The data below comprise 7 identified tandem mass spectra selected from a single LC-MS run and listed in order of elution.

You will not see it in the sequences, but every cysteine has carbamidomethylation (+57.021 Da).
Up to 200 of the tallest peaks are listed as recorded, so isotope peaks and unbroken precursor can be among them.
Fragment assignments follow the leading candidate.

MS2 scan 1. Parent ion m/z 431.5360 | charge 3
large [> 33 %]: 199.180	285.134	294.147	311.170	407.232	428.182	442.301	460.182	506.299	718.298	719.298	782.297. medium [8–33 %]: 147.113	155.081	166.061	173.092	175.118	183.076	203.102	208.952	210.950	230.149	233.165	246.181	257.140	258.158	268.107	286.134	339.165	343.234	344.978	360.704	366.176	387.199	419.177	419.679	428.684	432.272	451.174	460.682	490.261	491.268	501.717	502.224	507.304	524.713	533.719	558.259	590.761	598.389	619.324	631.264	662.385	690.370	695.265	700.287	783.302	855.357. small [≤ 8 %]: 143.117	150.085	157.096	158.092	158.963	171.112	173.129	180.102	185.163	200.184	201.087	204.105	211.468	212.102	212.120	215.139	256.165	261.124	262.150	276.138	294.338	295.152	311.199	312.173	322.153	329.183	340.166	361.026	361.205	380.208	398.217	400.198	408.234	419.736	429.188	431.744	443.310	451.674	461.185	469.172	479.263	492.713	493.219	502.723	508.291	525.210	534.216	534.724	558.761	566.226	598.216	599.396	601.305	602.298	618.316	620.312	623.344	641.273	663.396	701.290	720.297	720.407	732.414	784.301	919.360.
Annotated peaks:
ion	m/z
y1	175.118
y2	322.153
y4	566.226
y5	695.265
y6	782.297
y7	919.360
y7++	460.182
y8++	533.719
y1-NH3	158.092
y2-CH4SO	258.158
y3-CH4SO	387.199
y4-CH4SO	502.224
y5-CH4SO	631.264
y6-CH4SO	718.298
y7-CH4SO	855.357
y7-CH4SO++	428.182
y7-H2O++	451.174
y8-CH4SO++	501.717
y8-H2O++	524.713
a2	199.180
a2 isotope	200.184
y7-CH4SO++ isotope	428.684
y7-CH4SO++ 2nd isotope	429.188
y7-H2O++ isotope	451.674
y7++ isotope	460.682
y7++ 2nd isotope	461.185
y8++ isotope	534.216
y6-CH4SO isotope	719.298
y6-CH4SO 2nd isotope	720.297
y6 isotope	783.302
y6 2nd isotope	784.301
Hits:
  IIFHSEDEM(+15.99)R (99%)
PTMs: oxidation on M9; Calculated monoisotopic mass: 1291.5867 Da; Protein's organism: Bdellovibrio bacteriovorus

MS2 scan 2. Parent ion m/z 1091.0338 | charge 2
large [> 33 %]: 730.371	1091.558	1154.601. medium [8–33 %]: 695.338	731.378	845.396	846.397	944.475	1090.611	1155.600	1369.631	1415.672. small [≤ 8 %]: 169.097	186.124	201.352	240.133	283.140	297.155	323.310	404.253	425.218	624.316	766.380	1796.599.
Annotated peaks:
ion	m/z
y4	404.253
y7	730.371
y8	845.396
y9	944.475
y11	1154.601
y14	1415.672
b4	297.155
b9	624.316
b10	695.338
b11	766.380
int. AP	169.097
int. AAP	240.133
y7 isotope	731.378
y8 isotope	846.397
y11 isotope	1155.600
Hits:
  GAAPAAGGAAAGGM(+15.99)PLVDPNDSVAK (90%)
PTMs: oxidation on M14; Calculated monoisotopic mass: 2180.0532 Da; Protein's organism: Bdellovibrio bacteriovorus

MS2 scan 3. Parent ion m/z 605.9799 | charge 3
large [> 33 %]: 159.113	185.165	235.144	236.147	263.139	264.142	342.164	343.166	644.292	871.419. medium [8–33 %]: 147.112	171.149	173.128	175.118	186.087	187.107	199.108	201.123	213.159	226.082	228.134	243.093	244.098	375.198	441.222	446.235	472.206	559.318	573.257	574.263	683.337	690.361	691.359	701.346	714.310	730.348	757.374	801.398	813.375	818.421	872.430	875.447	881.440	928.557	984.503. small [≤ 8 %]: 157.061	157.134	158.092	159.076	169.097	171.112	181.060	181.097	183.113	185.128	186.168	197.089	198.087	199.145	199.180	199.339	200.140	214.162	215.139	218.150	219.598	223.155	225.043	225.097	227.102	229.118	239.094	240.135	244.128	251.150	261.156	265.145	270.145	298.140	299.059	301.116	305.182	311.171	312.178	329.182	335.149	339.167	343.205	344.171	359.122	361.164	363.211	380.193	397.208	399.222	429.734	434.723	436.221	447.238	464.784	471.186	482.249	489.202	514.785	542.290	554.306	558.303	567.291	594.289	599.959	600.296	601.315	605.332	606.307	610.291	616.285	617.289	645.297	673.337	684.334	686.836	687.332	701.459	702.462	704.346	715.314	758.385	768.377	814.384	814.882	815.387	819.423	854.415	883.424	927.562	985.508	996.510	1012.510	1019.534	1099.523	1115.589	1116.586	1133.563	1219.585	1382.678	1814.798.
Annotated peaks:
ion	m/z
y1	147.112
y2	261.156
y3	375.198
y4	446.235
y5	559.318
y6	690.361
y7	818.421
y10	1115.589
b2	213.159
b4	399.222
b8	701.346
y2-NH3	244.128
y5-NH3	542.290
y6-NH3	673.337
y7-NH3	801.398
b8-H2O	683.337
b10-H2O	881.440
a2	185.165
a2 isotope	186.168
b2 isotope	214.162
y4 isotope	447.238
b8-H2O isotope	684.334
y6 isotope	691.359
y7 isotope	819.423
y10 isotope	1116.586
Hits:
  VLEGGSGTPTVQMLANNK (99%)
PTMs: none; Calculated monoisotopic mass: 1814.9196 Da; Protein's organism: Bdellovibrio bacteriovorus

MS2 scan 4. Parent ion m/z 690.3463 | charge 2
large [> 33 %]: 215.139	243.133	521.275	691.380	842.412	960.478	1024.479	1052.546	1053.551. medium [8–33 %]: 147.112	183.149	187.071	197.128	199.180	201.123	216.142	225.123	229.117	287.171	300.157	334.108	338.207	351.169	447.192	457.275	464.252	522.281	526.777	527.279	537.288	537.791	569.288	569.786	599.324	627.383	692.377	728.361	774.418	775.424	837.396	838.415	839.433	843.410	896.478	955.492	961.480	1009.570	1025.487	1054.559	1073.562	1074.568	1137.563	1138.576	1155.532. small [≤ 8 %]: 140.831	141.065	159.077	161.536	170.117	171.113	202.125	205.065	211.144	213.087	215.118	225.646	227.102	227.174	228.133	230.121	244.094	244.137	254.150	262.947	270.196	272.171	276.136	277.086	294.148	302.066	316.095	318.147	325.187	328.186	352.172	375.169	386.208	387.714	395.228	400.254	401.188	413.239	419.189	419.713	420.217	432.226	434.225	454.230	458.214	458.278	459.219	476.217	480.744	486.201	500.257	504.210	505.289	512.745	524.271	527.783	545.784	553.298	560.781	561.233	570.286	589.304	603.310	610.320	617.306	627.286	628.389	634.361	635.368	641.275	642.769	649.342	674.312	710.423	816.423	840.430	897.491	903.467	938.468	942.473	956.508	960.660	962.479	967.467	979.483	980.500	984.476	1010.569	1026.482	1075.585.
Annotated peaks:
ion	m/z
y1	147.112
y2	294.148
y3	351.169
y4	464.252
y5	521.275
y6	634.361
y8	838.415
y8++	419.713
y9	967.467
y10	1024.479
y10++	512.745
y11	1137.563
y11++	569.288
b2	243.133
b4	413.239
y2-H2O	276.136
y3-CH4SO	287.171
y4-CH4SO	400.254
y5-CH4SO	457.275
y7-CH4SO	627.383
y8-CH4SO	774.418
y8-CH4SO++	387.714
y10-CH4SO	960.478
y10-CH4SO++	480.744
y11-CH4SO	1073.562
y11-CH4SO++	537.288
y11-NH3++	560.781
y12-NH3++	617.306
b2-H2O	225.123
b3-H2O	338.207
b4-H2O	395.228
b5-H2O	524.271
a2	215.139
int. GLG	228.133
int. LGE	300.157
int. GEM(+15.99)-H2O	316.095
int. M(+15.99)GL	318.147
int. GEM(+15.99)	334.108
int. M(+15.99)GLG	375.169
int. LGEM(+15.99)	447.192
a2 isotope	216.142
b2 isotope	244.137
y3 isotope	352.172
y8++ isotope	420.217
y5-CH4SO isotope	458.278
y5 isotope	522.281
y11-CH4SO++ isotope	537.791
y11++ isotope	569.786
y11++ 2nd isotope	570.286
y7-CH4SO isotope	628.389
y6 isotope	635.368
y8-CH4SO isotope	775.424
y10-CH4SO isotope	961.480
y10-CH4SO 2nd isotope	962.479
y10 isotope	1025.487
y10 2nd isotope	1026.482
y11-CH4SO isotope	1074.568
y11 isotope	1138.576
Hits:
  EILGEM(+15.99)GLGLGM(+15.99)K (99%)
PTMs: oxidation on M6 and oxidation on M12; Calculated monoisotopic mass: 1378.6836 Da; Protein's organism: Bdellovibrio bacteriovorus

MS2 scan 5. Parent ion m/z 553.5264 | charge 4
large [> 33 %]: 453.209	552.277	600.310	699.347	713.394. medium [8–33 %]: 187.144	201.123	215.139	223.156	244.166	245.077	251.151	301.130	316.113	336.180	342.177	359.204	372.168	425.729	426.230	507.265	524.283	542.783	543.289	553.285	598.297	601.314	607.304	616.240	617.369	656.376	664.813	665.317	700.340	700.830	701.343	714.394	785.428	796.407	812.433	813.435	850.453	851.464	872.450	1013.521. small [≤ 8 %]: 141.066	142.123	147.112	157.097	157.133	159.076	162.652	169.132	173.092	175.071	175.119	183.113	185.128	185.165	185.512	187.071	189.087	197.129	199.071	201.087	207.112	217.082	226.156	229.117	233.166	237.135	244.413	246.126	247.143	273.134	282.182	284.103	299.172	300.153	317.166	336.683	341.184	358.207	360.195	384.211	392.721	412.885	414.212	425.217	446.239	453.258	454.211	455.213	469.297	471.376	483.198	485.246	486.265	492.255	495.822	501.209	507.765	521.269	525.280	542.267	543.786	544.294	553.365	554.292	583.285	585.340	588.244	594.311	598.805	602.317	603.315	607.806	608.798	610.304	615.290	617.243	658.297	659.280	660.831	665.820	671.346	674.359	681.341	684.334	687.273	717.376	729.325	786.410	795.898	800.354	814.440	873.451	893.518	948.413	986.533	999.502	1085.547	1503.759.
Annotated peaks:
ion	m/z
y1	175.119
y3	359.204
y4	446.239
y5	543.289
y6	600.310
y7	713.394
y8	850.453
y8++	425.729
y9	1013.521
y9++	507.265
y10++	542.783
y11++	607.304
y12++	664.813
y13++	700.340
b4	453.209
b6	699.347
b7	812.433
y3-NH3	342.177
y5-H2O	525.280
y6-NH3	583.285
y11-H2O++	598.297
b6-H2O	681.341
a2	175.071
a4	425.217
int. LA-CO	157.133
int. AD-CO	159.076
int. EA-CO	173.092
int. SL-H2O	183.113
int. LA	185.128
int. AD	187.071
int. EA	201.087
int. SL	201.123
int. DE-CO	217.082
int. LH-CO	223.156
int. HV	237.135
int. DE	245.077
int. VF	247.143
int. LH	251.151
int. YH-CO	273.134
int. LAD	300.153
int. YH	301.130
int. ADE	316.113
int. AYH	372.168
int. YHI	414.212
int. EAYH	501.209
y8++ isotope	426.230
b4 isotope	454.211
b4 2nd isotope	455.213
y9++ isotope	507.765
y5 isotope	544.294
y6 isotope	601.314
y6 2nd isotope	602.317
y6 3rd isotope	603.315
y11++ isotope	607.806
y12++ isotope	665.317
y12++ 2nd isotope	665.820
y7 isotope	714.394
b7 isotope	813.435
b7 2nd isotope	814.440
y8 isotope	851.464
Hits:
  DSLHVFLADEAYHIGPSPSR (99%)
PTMs: none; Calculated monoisotopic mass: 2210.0756 Da; Protein's organism: Bdellovibrio bacteriovorus

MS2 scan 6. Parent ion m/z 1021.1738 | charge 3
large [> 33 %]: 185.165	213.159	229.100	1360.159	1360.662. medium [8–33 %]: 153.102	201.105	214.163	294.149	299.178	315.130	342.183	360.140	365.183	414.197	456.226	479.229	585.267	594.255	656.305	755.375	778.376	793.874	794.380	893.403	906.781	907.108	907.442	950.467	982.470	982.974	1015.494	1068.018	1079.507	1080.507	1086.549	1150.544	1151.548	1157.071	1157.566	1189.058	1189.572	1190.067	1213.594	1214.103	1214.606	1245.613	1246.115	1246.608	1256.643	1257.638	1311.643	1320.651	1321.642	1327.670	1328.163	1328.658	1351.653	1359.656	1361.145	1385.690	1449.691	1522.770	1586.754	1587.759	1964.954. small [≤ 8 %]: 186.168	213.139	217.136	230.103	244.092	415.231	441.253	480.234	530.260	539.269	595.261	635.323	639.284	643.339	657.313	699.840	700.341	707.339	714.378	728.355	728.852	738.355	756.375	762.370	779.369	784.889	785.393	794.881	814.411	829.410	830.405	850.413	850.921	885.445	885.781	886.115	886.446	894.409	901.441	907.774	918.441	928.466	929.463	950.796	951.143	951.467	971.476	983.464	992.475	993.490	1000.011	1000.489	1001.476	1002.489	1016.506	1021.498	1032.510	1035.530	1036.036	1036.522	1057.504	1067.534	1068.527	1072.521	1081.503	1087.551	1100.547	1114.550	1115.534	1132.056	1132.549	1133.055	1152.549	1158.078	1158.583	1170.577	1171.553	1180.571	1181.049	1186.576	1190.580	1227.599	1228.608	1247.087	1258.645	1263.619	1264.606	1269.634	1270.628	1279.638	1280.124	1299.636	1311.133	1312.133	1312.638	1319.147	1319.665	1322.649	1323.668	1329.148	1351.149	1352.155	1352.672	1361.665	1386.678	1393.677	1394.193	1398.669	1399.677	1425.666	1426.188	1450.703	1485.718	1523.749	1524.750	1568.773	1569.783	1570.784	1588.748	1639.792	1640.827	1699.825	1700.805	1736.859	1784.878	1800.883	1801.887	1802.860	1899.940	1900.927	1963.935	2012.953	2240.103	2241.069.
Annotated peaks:
ion	m/z
y2	294.149
y3	365.183
y4	479.229
y5	594.255
y6	707.339
y7	778.376
y8	893.403
y9	992.475
y10	1079.507
y11	1150.544
y12	1263.619
y13	1320.651
y14	1449.691
y15	1586.754
y15++	793.874
y16	1699.825
y16++	850.413
y17	1800.883
y18	1963.935
y18++	982.470
y20++	1067.534
y21++	1132.056
y22++	1189.058
y23++	1245.613
y24++	1311.133
y25++	1359.656
y25+++	906.781
b2	213.159
b4	441.253
b8	928.466
b19++	1035.530
y4-CH4SO	415.231
y5-CH4SO	530.260
y6-CH4SO	643.339
y7-CH4SO	714.378
y8-CH4SO	829.410
y11-CH4SO	1086.549
y11-H2O	1132.549
y13-CH4SO	1256.643
y14-CH4SO	1385.690
y18-CH4SO	1899.940
y22-CH4SO++	1157.071
y22-NH3++	1180.571
y25-CH4SO++	1327.670
y25-NH3++	1351.149
a2	185.165
precursor-NH3+++	1015.494
int. MP-CO	201.105
int. MP	229.100
int. NE	244.092
int. NEA	315.130
int. LMP	342.183
int. MPM	360.140
int. NEAV	414.197
int. PMIN	456.226
int. PMINE	585.267
int. PMINEA	656.305
a2 isotope	186.168
b2 isotope	214.163
int. MP isotope	230.103
y4 isotope	480.234
y5 isotope	595.261
int. PMINEA isotope	657.313
y15++ isotope	794.380
y15++ 2nd isotope	794.881
y16++ isotope	850.921
y8 isotope	894.409
y25+++ isotope	907.108
y25+++ 2nd isotope	907.442
y25+++ 3rd isotope	907.774
y18++ isotope	982.974
b19++ isotope	1036.036
y10 isotope	1080.507
y10 2nd isotope	1081.503
y11-CH4SO isotope	1087.551
y11 isotope	1151.548
y11 2nd isotope	1152.549
y22-CH4SO++ isotope	1157.566
y23++ isotope	1246.115
y23++ 2nd isotope	1246.608
y13-CH4SO isotope	1257.638
y13-CH4SO 2nd isotope	1258.645
y24++ isotope	1311.643
y25-CH4SO++ isotope	1328.163
y25-CH4SO++ 2nd isotope	1328.658
y25-CH4SO++ 3rd isotope	1329.148
y25-NH3++ isotope	1351.653
y25-NH3++ 2nd isotope	1352.155
y25++ isotope	1360.159
y25++ 2nd isotope	1360.662
y14 isotope	1450.703
y15 isotope	1587.759
y17 isotope	1801.887
y18-CH4SO isotope	1900.927
y18 isotope	1964.954
Hits:
  VLMPMINEAVYTLHEGIASVDAIDNAM(+15.99)K (99%)
PTMs: oxidation on M27; Calculated monoisotopic mass: 3060.4970 Da; Protein's organism: Bdellovibrio bacteriovorus

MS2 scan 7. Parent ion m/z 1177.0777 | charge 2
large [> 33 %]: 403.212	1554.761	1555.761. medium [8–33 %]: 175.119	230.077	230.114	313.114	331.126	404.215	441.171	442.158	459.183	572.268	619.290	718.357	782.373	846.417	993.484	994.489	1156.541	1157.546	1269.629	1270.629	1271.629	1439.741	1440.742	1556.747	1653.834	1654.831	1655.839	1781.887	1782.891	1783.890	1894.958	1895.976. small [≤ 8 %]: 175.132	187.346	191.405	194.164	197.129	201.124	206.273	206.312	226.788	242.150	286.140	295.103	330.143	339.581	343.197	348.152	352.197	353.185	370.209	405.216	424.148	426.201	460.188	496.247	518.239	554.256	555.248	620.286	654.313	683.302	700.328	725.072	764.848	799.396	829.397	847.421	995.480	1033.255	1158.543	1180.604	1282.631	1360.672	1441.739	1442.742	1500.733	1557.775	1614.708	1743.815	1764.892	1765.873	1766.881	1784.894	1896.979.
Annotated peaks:
ion	m/z
y1	175.119
y3	403.212
y4	518.239
y5	619.290
y6	718.357
y7	846.417
y8	993.484
y9	1156.541
y10	1269.629
y12	1439.741
y13	1554.761
y14	1653.834
y15	1781.887
y16	1894.958
b2	230.077
b3	331.126
b4	459.183
b5	572.268
b6	700.328
b7	799.396
b12	1360.672
y7-NH3	829.397
b3-H2O	313.114
b4-H2O	441.171
b4-NH3	442.158
b5-H2O	554.256
b5-NH3	555.248
b6-NH3	683.302
b7-NH3	782.373
int. VT	201.124
int. TQ	230.114
int. QL	242.150
int. DGI	286.140
int. TQL	343.197
int. QLQ	370.209
y3 isotope	404.215
y3 2nd isotope	405.216
b4 isotope	460.188
y7 isotope	847.421
y8 isotope	994.489
y9 isotope	1157.546
y9 2nd isotope	1158.543
y10 isotope	1270.629
y10 2nd isotope	1271.629
y12 isotope	1440.742
y12 2nd isotope	1441.739
y12 3rd isotope	1442.742
y13 isotope	1555.761
y14 isotope	1654.831
y14 2nd isotope	1655.839
y15 isotope	1782.891
y15 2nd isotope	1783.890
y15 3rd isotope	1784.894
y16 isotope	1895.976
y16 2nd isotope	1896.979
Hits:
  DNTQLQVDGILYFQVTDPMR (99%)
PTMs: none; Calculated monoisotopic mass: 2352.1420 Da; Protein's organism: Bdellovibrio bacteriovorus

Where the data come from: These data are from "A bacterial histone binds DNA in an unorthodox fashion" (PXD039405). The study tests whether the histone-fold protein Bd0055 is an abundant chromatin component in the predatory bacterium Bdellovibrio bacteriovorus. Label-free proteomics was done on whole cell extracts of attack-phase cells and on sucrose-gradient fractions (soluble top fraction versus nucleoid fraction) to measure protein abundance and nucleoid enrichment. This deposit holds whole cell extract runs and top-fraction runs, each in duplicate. Whole cell extracts or sucrose-gradient fractions digested with LysC/trypsin (iST PreOmics kit); nano-LC C18 with DMSO/formic acid gradients; data-dependent positive mode on Q Exactive (HCD) or LTQ Orbitrap Velos (CID); MaxQuant label-free quantification. Digest: trypsin. Fragmentation mode: HCD.